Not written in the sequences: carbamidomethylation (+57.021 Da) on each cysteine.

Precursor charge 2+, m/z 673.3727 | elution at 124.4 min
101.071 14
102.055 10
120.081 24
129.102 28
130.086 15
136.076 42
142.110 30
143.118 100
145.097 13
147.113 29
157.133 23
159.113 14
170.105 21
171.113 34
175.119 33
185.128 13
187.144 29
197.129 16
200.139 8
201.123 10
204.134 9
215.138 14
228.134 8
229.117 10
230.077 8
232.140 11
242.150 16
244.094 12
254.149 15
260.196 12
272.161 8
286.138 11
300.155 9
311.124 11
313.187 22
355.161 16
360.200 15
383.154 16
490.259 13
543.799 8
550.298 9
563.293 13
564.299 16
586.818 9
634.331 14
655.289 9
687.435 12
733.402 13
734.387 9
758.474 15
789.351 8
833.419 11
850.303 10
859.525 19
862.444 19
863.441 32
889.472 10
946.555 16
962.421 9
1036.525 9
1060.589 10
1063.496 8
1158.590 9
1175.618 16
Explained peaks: 143.12: a2, 171.11: b2, 147.11: y1, 129.10: y1-H2O, 859.53: y8, 1175.62: y11, 946.56: y9, 383.15: b4-NH3, 130.09: y1-NH3, 758.47: y7, 260.20: y2, 687.44: y6, 286.14: b3, 1060.59: y10, 1158.59: y11-NH3
What it could be:
1. GIDNSTANSILIK 0.99
Mods: none; Molecular formula: C57H100N16O21; Monoisotopic mass: 1344.7249 Da; Share of listed intensity explained: 32%; Cleavages seen: 8 of 12; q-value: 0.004; Cleavage: one end was not made by the enzyme

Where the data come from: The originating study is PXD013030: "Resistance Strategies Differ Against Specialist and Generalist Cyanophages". The enzyme used for digestion was trypsin. The mass spectrometer used was Q Exactive, with HCD as the fragmentation method.